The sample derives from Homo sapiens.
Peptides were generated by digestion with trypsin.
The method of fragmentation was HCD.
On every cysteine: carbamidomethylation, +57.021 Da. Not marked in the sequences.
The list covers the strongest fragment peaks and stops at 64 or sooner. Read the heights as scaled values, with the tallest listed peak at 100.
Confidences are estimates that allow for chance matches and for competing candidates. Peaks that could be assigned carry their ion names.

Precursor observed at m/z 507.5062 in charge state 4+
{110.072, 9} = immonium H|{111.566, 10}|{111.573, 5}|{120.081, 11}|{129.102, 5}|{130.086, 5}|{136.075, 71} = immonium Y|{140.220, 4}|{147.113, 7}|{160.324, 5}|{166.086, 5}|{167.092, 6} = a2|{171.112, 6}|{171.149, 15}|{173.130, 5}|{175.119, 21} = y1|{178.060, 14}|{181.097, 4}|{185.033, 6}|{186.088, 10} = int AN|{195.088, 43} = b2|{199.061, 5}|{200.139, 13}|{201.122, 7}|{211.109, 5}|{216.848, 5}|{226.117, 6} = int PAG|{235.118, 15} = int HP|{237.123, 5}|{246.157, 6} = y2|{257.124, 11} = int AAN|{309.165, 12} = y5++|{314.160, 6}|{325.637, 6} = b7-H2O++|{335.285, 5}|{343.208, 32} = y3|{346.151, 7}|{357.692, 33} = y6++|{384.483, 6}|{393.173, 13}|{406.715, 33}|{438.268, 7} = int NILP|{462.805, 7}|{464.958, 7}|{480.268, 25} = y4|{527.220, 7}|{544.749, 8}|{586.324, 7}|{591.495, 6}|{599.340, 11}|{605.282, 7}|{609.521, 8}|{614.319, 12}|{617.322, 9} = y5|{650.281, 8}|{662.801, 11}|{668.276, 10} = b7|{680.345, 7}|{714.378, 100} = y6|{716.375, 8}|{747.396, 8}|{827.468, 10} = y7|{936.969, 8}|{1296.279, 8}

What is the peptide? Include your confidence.
GHPAGM[Oxidation]TYAANILPHHPAR (99%)

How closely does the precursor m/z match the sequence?
The calculated value is m/z 507.5062, and the resulting error is +0.1 ppm.

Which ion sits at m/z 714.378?
At m/z 714.378 the ion is y6, which denotes the last 6 residues (PHHPAR), charge 1+.

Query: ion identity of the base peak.
The peak at m/z 714.378 is y6: the last 6 residues (PHHPAR), charge 1+.